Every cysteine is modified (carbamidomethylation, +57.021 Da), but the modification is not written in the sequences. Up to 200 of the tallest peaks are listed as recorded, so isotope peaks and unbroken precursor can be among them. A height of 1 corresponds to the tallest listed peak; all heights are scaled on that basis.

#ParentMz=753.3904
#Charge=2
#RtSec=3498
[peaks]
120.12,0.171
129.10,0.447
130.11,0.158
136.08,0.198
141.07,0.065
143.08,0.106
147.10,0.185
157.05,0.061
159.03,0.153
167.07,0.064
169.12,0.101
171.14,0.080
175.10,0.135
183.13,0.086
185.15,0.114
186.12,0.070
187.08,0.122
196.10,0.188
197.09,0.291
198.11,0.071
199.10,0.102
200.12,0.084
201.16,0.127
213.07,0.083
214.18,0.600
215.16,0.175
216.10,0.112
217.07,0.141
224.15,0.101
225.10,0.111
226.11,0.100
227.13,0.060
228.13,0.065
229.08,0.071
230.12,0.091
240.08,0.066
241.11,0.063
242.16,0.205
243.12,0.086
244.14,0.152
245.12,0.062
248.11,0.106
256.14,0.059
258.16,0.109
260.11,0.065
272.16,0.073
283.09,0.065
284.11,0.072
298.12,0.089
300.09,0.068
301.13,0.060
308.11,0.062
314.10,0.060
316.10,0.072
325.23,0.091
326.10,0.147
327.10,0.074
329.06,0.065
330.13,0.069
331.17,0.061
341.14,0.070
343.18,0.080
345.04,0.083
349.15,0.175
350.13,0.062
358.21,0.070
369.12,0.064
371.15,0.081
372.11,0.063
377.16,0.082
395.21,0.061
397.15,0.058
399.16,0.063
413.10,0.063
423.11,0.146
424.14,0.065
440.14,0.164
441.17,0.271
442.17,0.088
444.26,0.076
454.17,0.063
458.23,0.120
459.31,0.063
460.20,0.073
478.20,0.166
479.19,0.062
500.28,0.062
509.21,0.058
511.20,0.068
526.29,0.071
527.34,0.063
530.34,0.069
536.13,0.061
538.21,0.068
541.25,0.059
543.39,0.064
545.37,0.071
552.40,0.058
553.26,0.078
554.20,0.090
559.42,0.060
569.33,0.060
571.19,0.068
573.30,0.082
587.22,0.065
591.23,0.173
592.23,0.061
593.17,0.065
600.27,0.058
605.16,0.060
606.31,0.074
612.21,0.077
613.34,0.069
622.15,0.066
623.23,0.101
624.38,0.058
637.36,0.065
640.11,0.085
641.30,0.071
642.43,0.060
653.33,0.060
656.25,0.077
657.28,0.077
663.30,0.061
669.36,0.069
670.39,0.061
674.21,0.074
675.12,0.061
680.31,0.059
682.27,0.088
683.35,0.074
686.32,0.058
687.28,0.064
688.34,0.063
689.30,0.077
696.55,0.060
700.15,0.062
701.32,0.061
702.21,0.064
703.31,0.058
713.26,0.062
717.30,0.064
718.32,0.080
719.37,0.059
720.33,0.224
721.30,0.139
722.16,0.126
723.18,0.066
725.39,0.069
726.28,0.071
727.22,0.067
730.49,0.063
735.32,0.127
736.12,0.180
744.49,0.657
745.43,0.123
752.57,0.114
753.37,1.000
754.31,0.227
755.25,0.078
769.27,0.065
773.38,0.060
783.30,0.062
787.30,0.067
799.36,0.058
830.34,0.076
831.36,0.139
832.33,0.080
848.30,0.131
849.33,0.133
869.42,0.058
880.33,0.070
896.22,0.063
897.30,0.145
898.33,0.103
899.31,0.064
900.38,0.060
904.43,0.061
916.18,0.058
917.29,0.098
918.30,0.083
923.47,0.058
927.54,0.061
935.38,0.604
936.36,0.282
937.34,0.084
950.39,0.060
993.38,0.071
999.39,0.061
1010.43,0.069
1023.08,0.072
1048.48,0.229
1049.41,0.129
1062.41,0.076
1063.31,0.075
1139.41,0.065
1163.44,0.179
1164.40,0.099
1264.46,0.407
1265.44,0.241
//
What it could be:
1) QITDLSQELETTK - 99%
Monoisotopic mass: 1504.7621 Da
Matched intensity: 32%
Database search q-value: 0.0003
From protein: Uncharacterized protein (A0A913WWD4)
Position in protein: 420-432
Measured neutral mass: 1504.766 Da
Ions assigned:
| m/z | ion |
|---|---|
| 744.49 | precursor-H2O²⁺ |
| 935.38 | y8 |
| 214.18 | a2 |
| 129.10 | y1-H2O |
| 1264.46 | y11 |
| 936.36 | y8 iso1 |
| 441.17 | b4-NH3 |
| 1265.44 | y11 iso1 |
| 1048.48 | y9 |
| 720.33 | y6 |
| 242.16 | b2 |
| 147.10 | y1 |
| 1163.44 | y10 |
| 349.15 | y3 |
| 591.23 | y5 |
| 478.20 | y4 |
| 440.14 | b4-H2O |
| 326.10 | b3-NH3 |
| 848.30 | y7 |
| 1049.41 | y9 iso1 |
| 458.23 | b4 |
| 225.10 | b2-NH3 |
| 248.11 | y2 |
| 1164.40 | y10 iso1 |
| 554.20 | b5-NH3 |
| 442.17 | b4-NH3 iso1 |
| 573.30 | y5-H2O or y10-H2O²⁺ |
| 343.18 | b3 |
| 553.26 | b5-H2O |
| 1010.43 | b9-H2O |
| 571.19 | b5 |
| 769.27 | b7-NH3 |
| 479.19 | y4 iso1 |
| 592.23 | y5 iso1 |

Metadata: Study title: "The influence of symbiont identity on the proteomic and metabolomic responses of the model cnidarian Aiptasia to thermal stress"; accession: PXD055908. Organism: Exaiptasia diaphana. Experimental condition: material: host tissue fraction (symbionts removed). enzyme=trypsin. MS/MS on Orbitrap Fusion Lumos, fragmentation by HCD. Low-resolution MS/MS; allow 0.5 m/z on fragment masses.